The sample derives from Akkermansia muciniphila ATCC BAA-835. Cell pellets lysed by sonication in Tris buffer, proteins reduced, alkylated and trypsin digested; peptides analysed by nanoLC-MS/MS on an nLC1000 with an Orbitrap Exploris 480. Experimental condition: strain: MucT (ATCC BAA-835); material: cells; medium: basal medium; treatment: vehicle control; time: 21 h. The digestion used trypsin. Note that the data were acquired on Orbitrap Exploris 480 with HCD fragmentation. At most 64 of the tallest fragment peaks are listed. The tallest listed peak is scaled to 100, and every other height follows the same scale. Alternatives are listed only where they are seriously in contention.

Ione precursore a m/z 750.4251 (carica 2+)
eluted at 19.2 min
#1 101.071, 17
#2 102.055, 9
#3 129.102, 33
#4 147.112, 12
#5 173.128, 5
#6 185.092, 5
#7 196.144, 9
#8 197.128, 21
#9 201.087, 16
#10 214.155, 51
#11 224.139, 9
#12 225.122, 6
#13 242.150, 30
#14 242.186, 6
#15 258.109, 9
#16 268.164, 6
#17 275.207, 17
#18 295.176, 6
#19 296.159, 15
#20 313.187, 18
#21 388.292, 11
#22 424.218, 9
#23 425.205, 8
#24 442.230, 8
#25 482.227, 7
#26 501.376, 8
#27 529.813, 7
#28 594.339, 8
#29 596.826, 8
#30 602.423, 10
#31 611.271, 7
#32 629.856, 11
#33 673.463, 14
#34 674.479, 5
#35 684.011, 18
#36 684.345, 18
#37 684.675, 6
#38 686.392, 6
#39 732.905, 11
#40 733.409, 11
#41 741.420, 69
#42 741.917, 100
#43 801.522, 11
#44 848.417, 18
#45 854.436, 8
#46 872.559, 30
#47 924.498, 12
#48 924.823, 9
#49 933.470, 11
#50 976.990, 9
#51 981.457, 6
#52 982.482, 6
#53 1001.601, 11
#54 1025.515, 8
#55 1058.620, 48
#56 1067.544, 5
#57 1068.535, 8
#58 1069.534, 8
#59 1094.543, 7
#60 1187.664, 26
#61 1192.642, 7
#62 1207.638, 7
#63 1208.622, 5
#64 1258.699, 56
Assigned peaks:
* 147.112 = y1+
* 275.207 = y2+
* 388.292 = y3+
* 501.376 = y4+
* 602.423 = y5+
* 673.463 = y6+
* 801.522 = y7+
* 872.559 = y8+
* 1001.601 = y9+
* 1058.620 = y10+
* 529.813 = y10++
* 1187.664 = y11+
* 594.339 = y11++
* 1258.699 = y12+
* 629.856 = y12++
* 686.392 = y13++
* 242.150 = b2+
* 313.187 = b3+
* 442.230 = b4+
* 129.102 = y1-H2O+
* 224.139 = b2-H2O+
* 225.122 = b2-NH3+
* 295.176 = b3-H2O+
* 296.159 = b3-NH3+
* 424.218 = b4-H2O+
* 425.205 = b4-NH3+
* 482.227 = b5-NH3+
* 611.271 = b6-NH3+
* 981.457 = b10-H2O+
* 1094.543 = b11-H2O+
* 1207.638 = b12-H2O+
* 1208.622 = b12-NH3+
* 101.071 = a1+
* 214.155 = a2+
* 741.420 = precursor-H2O++
* 741.917 = precursor-NH3++
* 201.087 = int. AE
* 242.186 = int. LK
* 258.109 = int. AEG
* 102.055 = E immonium
ID: QLAEGEAQATLLKK
Conf.: 99%
Alternative assignments: none
Monoisotopic mass: 1498.8355 Da; Error: +0.1 ppm; Matched intensity: 76%; Organism: Akkermansia muciniphila; Residues the ladder does not order: none